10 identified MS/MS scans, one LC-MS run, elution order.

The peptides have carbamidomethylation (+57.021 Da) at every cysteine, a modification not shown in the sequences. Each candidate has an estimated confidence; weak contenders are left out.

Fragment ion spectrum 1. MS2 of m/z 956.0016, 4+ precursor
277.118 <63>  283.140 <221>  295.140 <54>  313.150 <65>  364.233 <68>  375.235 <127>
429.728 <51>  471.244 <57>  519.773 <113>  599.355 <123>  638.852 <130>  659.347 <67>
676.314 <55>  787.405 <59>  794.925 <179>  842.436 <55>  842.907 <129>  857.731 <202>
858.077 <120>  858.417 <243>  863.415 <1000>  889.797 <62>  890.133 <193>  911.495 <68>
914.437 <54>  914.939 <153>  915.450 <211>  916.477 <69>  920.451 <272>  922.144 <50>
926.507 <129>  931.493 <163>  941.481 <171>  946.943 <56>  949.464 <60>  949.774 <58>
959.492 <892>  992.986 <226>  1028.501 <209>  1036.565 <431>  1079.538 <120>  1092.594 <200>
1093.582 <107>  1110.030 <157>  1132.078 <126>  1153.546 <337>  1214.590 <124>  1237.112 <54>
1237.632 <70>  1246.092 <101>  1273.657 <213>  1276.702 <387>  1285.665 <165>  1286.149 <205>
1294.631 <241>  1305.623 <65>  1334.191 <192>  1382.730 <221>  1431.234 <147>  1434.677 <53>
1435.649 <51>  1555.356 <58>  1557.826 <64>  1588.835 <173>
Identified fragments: y12 1276.702, y12²⁺ 638.852, y15 +PSQ 1588.835, y15²⁺ 794.925, y21²⁺ 1132.078, y24²⁺ +PPL 1285.665, y25²⁺ +P 1334.191, y25³⁺ 889.797, y26²⁺ +P 1382.730, y26³⁺ 922.144, y27²⁺ +P 1431.234, b5 659.347, b6 +Q 787.405, b7²⁺ +A 429.728, b8 +T 959.492, b14 1557.826, b8-H2O 941.481, b8-H2O²⁺ 471.244, b9-H2O²⁺ 519.773, a8 931.493, int(PSQ-H2O) 295.140, int(PSQ) 313.150, int(LHI) 364.233, int(PPPPPL) 599.355, y25³⁺ iso1 890.133
Matches:
1. RYEPIQATPPPPPLPSQYAQPSQPVTSASLHIHSK picked at isotope +1	very likely

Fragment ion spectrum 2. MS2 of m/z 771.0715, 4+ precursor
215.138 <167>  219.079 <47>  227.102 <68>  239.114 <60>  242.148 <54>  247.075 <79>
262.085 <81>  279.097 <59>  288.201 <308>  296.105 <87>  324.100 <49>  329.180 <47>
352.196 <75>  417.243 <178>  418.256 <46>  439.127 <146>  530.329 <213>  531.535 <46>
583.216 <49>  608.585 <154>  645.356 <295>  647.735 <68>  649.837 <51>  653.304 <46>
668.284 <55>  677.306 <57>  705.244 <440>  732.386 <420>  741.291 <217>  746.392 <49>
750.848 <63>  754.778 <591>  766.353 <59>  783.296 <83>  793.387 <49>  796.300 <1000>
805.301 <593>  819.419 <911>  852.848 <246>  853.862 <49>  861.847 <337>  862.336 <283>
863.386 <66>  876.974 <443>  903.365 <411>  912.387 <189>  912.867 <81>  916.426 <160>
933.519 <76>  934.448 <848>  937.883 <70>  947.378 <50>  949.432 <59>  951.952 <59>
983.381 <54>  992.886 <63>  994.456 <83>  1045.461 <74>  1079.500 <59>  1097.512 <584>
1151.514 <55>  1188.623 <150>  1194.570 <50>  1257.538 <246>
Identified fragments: y2 +LR 288.201, y3 +E 417.243, y4 +L 530.329, y5 +D 645.356, y6 +S 732.386, y7 +S 819.419, y8 +D 934.448, y9 +Y 1097.512, y10 +C 1257.538, b10²⁺ 583.216, b11²⁺ +E 647.735, b12²⁺ +D 705.244, b13²⁺ +V 754.778, b14²⁺ +T 805.301, b15²⁺ +L 861.847, b16³⁺ +T 608.585, y8-H2O 916.426, y9-H2O 1079.500, y16-H2O²⁺ 949.432, b14-H2O²⁺ 796.300, b15-H2O²⁺ 852.848, b16-H2O²⁺ 903.365, b17-H2O²⁺ 983.381, int(TL) 215.138, int(TC) 262.085, int(YD) 279.097, int(CY-CO) 296.105, int(CY) 324.100, int(CYD) 439.127
Matches:
1. GWGNHDCSHNEDVTLTCYDSSDLELR picked at isotope +1	very likely

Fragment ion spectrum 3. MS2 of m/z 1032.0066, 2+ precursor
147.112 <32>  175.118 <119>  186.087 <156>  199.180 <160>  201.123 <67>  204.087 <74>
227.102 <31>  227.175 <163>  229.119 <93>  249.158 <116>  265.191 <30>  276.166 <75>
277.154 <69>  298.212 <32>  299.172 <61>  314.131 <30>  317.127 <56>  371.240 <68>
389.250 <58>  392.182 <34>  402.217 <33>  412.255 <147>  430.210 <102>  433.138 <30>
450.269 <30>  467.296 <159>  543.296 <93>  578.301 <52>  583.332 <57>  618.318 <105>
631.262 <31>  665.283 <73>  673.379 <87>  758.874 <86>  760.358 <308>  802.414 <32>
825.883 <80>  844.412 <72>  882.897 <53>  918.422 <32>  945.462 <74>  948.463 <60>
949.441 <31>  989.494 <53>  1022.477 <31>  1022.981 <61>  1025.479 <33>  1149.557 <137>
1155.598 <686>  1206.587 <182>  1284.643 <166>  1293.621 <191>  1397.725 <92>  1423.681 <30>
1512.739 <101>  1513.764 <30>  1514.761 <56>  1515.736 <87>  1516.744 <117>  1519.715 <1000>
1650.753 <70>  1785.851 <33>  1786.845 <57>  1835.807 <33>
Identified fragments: y1 +R 175.118, y2 +T 276.166, y3 +L 389.250, y5 +FH 673.379, y6 +E 802.414, y9 +PSY 1149.557, y10 +G 1206.587, y11 +S 1293.621, y13 +PE 1519.715, y13²⁺ 760.358, y14 +M 1650.753, y14²⁺ 825.883, y15²⁺ +N 882.897, y16²⁺ +A 918.422, b2 +LI 227.175, b3 +A 298.212, b4 +N 412.255, b5 +M 543.296, b16 1786.845, y3-H2O 371.240, y7-NH3 948.463, a2 199.180, int(AN) 186.087, int(PE) 227.102, int(IAN) 299.172, int(ANM) 317.127, int(IANM) 430.210
Matches:
1. LIANMPESGPSYEFHLTR picked at isotope +1	very likely

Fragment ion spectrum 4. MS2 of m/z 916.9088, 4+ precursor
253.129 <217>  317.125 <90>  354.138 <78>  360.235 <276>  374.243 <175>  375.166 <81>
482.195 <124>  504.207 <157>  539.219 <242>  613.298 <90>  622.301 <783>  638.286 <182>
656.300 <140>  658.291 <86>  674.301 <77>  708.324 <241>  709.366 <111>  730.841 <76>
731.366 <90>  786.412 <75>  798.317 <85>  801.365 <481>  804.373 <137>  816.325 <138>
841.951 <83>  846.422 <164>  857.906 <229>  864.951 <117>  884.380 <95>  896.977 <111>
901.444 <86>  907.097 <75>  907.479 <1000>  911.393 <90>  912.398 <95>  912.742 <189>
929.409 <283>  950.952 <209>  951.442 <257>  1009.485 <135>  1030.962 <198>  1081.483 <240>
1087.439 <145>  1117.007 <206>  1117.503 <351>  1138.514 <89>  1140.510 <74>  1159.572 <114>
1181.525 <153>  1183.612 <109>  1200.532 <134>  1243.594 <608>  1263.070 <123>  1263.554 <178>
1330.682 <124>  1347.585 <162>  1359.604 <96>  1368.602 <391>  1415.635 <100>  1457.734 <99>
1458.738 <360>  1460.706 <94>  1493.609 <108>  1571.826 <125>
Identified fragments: y3 +GRK 360.235, y6 +SFD 709.366, y7 +H 846.422, y8 +Y 1009.485, y10 +PH 1243.594, y10²⁺ 622.301, y12 +GD 1415.635, y12²⁺ 708.324, y13²⁺ +W 801.365, y14²⁺ +L 857.906, y15²⁺ +W 950.952, y16²⁺ +C 1030.962, y17²⁺ +T 1081.483, y18²⁺ +A 1117.007, y19²⁺ +E 1181.525, y20²⁺ +Y 1263.070, y22²⁺ +PN 1368.602, y22³⁺ 912.742, y28³⁺ 1117.503, b7 656.300, b8 +C 816.325, b9 +L 929.409, b11 +PN 1140.510, y10-H2O²⁺ 613.298, y22-H2O²⁺ 1359.604, b4-H2O 354.138, b5-H2O 482.195, b6-H2O 539.219, b7-H2O 638.286, b8-H2O 798.317, b9-H2O 911.393, parent-H2O⁴⁺ 912.398, int(GVC) 317.125, int(PNY) 375.166, int(PNYE) 504.207
Matches:
1. EQGGQGVCLPNYEATCWLWGDPHYHSFDGRK	near certain

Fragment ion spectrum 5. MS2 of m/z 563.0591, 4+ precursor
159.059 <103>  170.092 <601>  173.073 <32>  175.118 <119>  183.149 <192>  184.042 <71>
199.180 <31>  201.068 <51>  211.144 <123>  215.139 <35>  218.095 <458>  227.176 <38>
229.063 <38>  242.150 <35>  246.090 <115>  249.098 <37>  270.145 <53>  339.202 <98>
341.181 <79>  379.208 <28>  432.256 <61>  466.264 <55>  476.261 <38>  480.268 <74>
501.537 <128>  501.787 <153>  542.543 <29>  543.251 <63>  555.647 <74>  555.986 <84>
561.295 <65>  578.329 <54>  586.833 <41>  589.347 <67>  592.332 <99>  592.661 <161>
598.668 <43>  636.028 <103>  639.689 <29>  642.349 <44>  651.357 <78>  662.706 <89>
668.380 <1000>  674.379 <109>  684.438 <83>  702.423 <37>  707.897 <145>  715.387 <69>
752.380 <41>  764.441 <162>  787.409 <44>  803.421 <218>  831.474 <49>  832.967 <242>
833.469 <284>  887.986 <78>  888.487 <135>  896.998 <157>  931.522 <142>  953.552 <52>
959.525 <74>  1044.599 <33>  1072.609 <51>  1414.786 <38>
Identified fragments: y1 +R 175.118, y3 +KE 432.256, y4 +E 561.295, y5 +L 674.379, y6 +E 803.421, y7 +K 931.522, y7²⁺ 466.264, y8 +I 1044.599, y9²⁺ +Q 586.833, y10²⁺ +E 651.357, y11 +L 1414.786, y11²⁺ 707.897, y12²⁺ +L 764.441, y13²⁺ +H 832.967, y13³⁺ 555.647, y14²⁺ +Q 896.998, y15²⁺ +L 953.552, y15³⁺ 636.028, y16³⁺ +P 668.380, y16⁴⁺ 501.537, b2 +NM 246.090, y9-NH3²⁺ 578.329, y10-H2O²⁺ 642.349, y14-H2O²⁺ 887.986, y14-NH3²⁺ 888.487, b2-NH3 229.063, a2 218.095, int(PL-CO) 183.149, int(LL-CO) 199.180, int(PL) 211.144, int(LL) 227.176, int(LQ) 242.150, int(PLQ) 339.202, int(LQH) 379.208, int(PLQH) 476.261, int(PLQHL) 589.347, int(PLQHLL) 702.423, y16⁴⁺ iso1 501.787, y13³⁺ iso1 555.986, y13²⁺ iso1 833.469
Matches:
1. NMPLQHLLEQIKELEKER picked at isotope +1	very likely

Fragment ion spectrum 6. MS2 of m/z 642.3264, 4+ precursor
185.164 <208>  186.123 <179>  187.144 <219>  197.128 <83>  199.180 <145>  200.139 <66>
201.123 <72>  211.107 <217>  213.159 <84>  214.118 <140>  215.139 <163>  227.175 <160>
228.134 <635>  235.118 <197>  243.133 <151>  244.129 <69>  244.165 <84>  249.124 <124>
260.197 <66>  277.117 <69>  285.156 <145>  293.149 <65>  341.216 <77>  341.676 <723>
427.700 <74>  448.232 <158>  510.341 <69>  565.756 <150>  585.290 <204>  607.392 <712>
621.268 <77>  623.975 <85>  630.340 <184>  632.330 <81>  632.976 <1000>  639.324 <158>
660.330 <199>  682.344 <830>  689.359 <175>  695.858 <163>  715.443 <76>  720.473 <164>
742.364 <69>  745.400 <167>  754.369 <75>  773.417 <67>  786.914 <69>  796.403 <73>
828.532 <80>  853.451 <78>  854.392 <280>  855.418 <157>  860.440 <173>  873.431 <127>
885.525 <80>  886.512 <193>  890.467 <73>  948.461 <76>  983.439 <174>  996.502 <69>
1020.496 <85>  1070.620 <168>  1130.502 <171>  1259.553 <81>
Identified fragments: y3 +CLR 448.232, y4 +H 585.290, y4²⁺ 293.149, y5 +P 682.344, y5²⁺ 341.676, y7 +GD 854.392, y7²⁺ 427.700, y8 +E 983.439, y9 +F 1130.502, y9²⁺ 565.756, y10 +E 1259.553, y18³⁺ 742.364, b2 +VQ 228.134, b3 +I 341.216, y10-H2O²⁺ 621.268, b2-NH3 211.107, a2 200.139
Matches:
1. VQIVSIKDYFLEFEGDPHCLR picked at isotope +1	very likely

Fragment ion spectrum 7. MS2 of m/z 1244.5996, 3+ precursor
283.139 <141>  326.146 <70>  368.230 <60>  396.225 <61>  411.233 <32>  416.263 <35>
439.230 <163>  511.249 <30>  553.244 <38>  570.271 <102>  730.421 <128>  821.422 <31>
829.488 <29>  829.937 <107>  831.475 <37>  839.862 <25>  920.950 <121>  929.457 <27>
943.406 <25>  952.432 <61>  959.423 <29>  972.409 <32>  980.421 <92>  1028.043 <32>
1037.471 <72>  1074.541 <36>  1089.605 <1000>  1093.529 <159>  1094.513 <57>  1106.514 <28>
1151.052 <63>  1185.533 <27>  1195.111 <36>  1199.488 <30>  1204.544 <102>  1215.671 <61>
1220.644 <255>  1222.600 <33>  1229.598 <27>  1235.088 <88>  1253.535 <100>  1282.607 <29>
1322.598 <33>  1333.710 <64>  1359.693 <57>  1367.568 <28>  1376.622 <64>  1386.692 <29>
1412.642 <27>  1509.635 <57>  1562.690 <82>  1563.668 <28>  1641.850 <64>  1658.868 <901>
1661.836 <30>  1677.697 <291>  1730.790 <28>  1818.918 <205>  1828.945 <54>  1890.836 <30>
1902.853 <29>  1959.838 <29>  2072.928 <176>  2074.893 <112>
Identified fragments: y4 416.263, y7 +SQV 730.421, y8 +V 829.488, y10 +PY 1089.605, y11 +M 1220.644, y12 +L 1333.710, y15 +PNN 1658.868, y15²⁺ 829.937, y17 +GI 1828.945, y26²⁺ 1386.692, b9 959.423, b13 1376.622, b15 +GE 1562.690, b16 +D 1677.697, b19 +PQG 1959.838, b19²⁺ 980.421, b20 +I 2072.928, y15-NH3 1641.850, y15-NH3²⁺ 821.422, b18-NH3²⁺ 943.406, a2 283.139, int(PNN) 326.146, int(PQGI) 396.225, int(IPNN) 439.230, int(PNNLM) 570.271
Matches:
1. YFNPTGAHASGCIGEDPQGIPNNLMPYVSQVAIGR picked at isotope +1	very likely

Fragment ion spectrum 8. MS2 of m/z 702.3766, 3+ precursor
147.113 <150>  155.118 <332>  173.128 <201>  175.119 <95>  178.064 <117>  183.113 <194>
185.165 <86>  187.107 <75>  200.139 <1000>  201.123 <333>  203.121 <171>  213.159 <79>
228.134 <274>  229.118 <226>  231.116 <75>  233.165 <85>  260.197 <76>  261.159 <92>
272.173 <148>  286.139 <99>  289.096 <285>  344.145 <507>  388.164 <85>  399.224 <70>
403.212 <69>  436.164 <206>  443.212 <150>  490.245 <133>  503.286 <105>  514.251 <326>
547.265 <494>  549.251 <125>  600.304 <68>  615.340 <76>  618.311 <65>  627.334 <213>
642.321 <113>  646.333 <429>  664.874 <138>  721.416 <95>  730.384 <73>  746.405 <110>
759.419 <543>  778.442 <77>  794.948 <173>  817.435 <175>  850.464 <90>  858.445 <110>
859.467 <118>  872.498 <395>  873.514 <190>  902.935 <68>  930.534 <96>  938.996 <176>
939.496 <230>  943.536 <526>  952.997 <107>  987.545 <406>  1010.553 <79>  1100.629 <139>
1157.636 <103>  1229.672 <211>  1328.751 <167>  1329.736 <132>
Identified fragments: y1 +K 147.113, y2 +L 260.197, y4 +DQ 503.286, y5 +D 618.311, y6 +K 746.405, y7 +A 817.435, y9 +GL 987.545, y10 +I 1100.629, y11 +E 1229.672, y11²⁺ 615.340, y12 +V 1328.751, y12²⁺ 664.874, y13²⁺ +L 721.416, y14²⁺ +F 794.948, y16²⁺ +CQ 938.996, b2 +NI 228.134, b3 +C 388.164, y5-H2O 600.304, y15-NH3²⁺ 850.464, a2 200.139, int(VEIG) 399.224, int(CQF) 436.164, int(ICQF) 549.251, y16²⁺ iso1 939.496
Matches:
1. NICQFLVEIGLAKDDQLK picked at isotope +1	very likely

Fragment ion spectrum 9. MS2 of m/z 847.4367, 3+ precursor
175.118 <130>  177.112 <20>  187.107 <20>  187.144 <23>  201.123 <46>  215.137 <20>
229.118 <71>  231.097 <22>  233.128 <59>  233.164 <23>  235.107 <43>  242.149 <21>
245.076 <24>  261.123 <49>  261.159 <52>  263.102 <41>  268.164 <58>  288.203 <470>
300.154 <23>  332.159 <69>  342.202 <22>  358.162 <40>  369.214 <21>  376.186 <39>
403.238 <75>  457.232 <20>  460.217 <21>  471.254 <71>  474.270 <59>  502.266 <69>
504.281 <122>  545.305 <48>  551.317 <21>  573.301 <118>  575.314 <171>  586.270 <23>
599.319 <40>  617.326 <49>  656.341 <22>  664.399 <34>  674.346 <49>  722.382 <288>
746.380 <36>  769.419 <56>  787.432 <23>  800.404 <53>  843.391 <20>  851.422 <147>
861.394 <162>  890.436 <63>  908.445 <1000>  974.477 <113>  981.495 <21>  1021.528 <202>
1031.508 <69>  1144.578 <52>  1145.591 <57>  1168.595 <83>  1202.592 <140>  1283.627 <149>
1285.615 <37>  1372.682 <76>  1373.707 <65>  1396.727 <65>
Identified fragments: y1 +R 175.118, y2 +I 288.203, y4 +TD 504.281, y5 +A 575.314, y6 +F 722.382, y7 +E 851.422, y8 +G 908.445, y9 +L 1021.528, y10 +F 1168.595, y11 +D 1283.627, b3 +GLP 268.164, b5 +YA 502.266, b6 +A 573.301, b7 +T 674.346, b8 +I 787.432, b10 +ED 1031.508, b11 +I 1144.578, b13 +LD 1372.682, y8-H2O 890.436, b7-H2O 656.341, b8-H2O 769.419, a5 474.270, a6 545.305, int(TI-CO) 187.144, int(DI-CO) 201.123, int(TI) 215.137, int(DI) 229.118, int(PY-CO) 233.128, int(FL-CO) 233.164, int(YA) 235.107, int(ED) 245.076, int(PY) 261.123, int(FL) 261.159, int(DF) 263.102, int(LGE) 300.154, int(PYA) 332.159, int(DIL) 342.202, int(IED) 358.162, int(LDF) 376.186, int(PYAATI) 617.326, b11 iso1 1145.591
Matches:
1. GLPYAATIEDILDFLGEFATDIR	near certain

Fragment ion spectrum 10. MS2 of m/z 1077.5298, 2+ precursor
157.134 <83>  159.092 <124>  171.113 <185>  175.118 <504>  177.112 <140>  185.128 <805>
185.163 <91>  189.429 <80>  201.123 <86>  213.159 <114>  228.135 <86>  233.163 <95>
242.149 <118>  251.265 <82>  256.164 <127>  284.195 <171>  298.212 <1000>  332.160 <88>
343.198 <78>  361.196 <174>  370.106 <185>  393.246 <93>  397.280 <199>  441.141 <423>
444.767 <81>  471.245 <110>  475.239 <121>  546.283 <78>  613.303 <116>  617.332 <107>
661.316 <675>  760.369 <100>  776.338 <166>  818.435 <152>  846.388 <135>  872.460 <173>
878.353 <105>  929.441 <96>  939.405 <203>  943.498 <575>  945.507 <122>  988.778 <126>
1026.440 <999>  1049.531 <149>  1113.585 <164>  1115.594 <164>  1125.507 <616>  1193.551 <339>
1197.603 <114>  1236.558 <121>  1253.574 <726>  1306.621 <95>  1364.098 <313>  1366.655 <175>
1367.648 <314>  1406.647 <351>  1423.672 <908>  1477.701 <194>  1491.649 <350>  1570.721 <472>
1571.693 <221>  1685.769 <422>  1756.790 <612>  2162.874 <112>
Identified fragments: y1 +R 175.118, y2 +W 361.196, y3 +N 475.239, y4 +W 661.316, y5 +D 776.338, y6 +Y 939.405, y7 +S 1026.440, y8 +V 1125.507, y9 +Q 1253.574, y10 +L 1366.655, y11 +G 1423.672, y12 +F 1570.721, y13 +D 1685.769, y14 +A 1756.790, b2 +AL 185.128, b3 +L 298.212, b4 +V 397.280, y11-NH3 1406.647, a2 157.134, int(VA) 171.113, int(LV-CO) 185.163, int(LV) 213.159, int(QV) 228.135, int(LQ) 242.149, int(LVA) 284.195, imm. W 159.092, y10 iso1 1367.648
Matches:
1. ALLVADFGLQVSYDWNWR picked at isotope +1	very likely

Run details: Taxon: Homo sapiens. Experimental condition: material: colon mucosal biopsy (sigmoid colon); clinical group: healthy; treatment: snap frozen; time: 0 min before stabilization; method: label-free nanoLC-MS/MS, Q Exactive Plus, positive HCD. Digest: trypsin. Fragment ions were generated by HCD.